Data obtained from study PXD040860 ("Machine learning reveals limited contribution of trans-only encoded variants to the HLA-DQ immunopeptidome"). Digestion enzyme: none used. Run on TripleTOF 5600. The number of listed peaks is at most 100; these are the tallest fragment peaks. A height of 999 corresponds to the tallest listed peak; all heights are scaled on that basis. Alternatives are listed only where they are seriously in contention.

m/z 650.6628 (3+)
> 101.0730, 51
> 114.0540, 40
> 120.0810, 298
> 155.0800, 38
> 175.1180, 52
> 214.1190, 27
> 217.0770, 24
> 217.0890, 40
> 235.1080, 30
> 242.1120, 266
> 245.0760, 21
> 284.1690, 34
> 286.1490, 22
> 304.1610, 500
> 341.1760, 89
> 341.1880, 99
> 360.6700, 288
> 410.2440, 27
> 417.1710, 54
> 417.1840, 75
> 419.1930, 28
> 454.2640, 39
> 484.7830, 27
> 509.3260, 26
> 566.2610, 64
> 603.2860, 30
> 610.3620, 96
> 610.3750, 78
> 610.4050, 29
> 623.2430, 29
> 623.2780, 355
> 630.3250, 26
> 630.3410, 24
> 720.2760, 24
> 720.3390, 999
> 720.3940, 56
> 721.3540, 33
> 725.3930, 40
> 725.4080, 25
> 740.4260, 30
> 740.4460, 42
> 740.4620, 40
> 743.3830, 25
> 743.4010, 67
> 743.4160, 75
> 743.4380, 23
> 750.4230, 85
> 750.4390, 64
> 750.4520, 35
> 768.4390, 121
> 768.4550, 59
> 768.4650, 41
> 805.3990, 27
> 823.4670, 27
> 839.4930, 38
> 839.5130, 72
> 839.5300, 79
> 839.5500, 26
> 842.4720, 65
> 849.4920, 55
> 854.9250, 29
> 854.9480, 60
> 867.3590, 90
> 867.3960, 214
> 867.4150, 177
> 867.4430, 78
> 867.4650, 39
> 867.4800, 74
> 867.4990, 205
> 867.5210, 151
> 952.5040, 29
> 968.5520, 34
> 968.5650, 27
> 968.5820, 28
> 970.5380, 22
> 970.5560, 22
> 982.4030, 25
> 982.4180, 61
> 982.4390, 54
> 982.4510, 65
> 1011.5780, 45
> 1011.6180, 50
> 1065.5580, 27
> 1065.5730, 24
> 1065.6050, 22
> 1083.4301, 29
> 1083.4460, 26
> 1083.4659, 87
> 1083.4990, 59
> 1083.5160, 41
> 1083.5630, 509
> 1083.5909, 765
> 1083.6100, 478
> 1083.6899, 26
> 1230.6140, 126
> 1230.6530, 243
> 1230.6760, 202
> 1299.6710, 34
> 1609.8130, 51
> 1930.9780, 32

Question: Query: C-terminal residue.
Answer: Arginine, R.

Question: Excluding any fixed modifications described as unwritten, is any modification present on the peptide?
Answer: Yes, it bears acetylation on the N-terminus.

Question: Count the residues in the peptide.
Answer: The peptide is 17 residues long.

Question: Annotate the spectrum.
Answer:
  175.1180 y1 +R
  304.1610 y2 +E
  419.1930 y3 +D
  566.2610 y4 +F
  623.2780 y5 +G
  720.3390 y6 +P
  360.6700 y6^2
  867.3960 y7 +F
  982.4180 y8 +D
  1083.4659 y9 +T
  1609.8130 y14
  805.3990 y14^2
  854.9250 y15^2 +V
  114.0540 b1 +(+42.01)-A
  242.1120 b2 +Q
  341.1760 b3 +V
  454.2640 b4 +L
  610.3620 b5 +R
  768.4390 b7 +GT
  867.4990 b8 +V
  968.5520 b9 +T
  484.7830 b9^2
  1083.5909 b10 +D
  1230.6530 b11 +F
  286.1490 y2-18
  750.4230 b7-18
  849.4920 b8-18
  1065.5730 b10-18
  214.1190 a2
  740.4460 a7
  839.5130 a8
  155.0800 int(PG)
  217.0770 int(TD)
  245.0760 int(DE)
  417.1710 int(DFPG)
  101.0730 immonium Q
  120.0810 immonium F
  721.3540 y6 isotope

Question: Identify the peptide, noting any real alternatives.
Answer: (+42.01)-AQVLRGTVTDFPGFDER - 0.99

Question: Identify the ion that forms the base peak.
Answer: m/z 720.3390 is y6: the last 6 residues (PGFDER), charge 1+.

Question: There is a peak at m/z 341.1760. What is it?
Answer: Peak at m/z 341.1760, assigned b3: the first 3 residues (AQV), charge 1+.

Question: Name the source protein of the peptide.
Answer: Annexin A5 (ANXA5, P08758), residues 2 to 18.